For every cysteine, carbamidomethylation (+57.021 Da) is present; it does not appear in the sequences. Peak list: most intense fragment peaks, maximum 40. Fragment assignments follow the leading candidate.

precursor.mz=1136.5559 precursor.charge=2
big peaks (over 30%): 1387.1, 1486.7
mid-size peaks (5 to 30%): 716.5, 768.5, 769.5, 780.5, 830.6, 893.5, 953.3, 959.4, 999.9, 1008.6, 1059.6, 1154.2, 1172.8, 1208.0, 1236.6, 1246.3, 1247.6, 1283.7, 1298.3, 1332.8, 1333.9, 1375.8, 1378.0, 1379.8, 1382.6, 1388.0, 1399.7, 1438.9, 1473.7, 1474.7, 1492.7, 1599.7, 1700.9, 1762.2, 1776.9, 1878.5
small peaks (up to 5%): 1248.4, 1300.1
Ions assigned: y7 780.5, y8 +I 893.5, y9 +D 1008.6, y11 +LD 1236.6, y12 +Y 1399.7, y13 +S 1486.7, y14 +I 1599.7, y15 +T 1700.9, b12 1379.8, b13 +I 1492.7, b16 +GNL 1776.9, y12-NH3 1382.6, b7-H2O 768.5, b11-NH3 1247.6, b13-H2O 1474.7
Possible peptides:
1) DNTLQTISYLDDIGNLTTM[+15.9949]K, very likely, 90%
Theoretical neutral mass: 2271.0940 Da
Matched intensity: 46%
Bonds covered: 9 of 19
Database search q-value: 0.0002
Species: Bdellovibrio bacteriovorus
Measured neutral mass: 2271.097 Da

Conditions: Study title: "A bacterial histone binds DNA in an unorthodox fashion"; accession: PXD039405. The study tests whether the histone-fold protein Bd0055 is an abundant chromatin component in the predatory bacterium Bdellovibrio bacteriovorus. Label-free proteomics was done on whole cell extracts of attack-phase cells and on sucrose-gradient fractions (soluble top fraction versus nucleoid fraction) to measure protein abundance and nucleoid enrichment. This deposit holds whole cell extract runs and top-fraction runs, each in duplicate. Recorded for this sample: organism: Bdellovibrio bacteriovorus; material: cells; extract: sucrose gradient top fraction (soluble cytosolic proteins); method: LTQ Orbitrap Velos, CID, 120 min stepped gradient. Digestion protease: trypsin. The fragments were produced by CID. Low-resolution MS/MS; allow 0.5 m/z on fragment masses.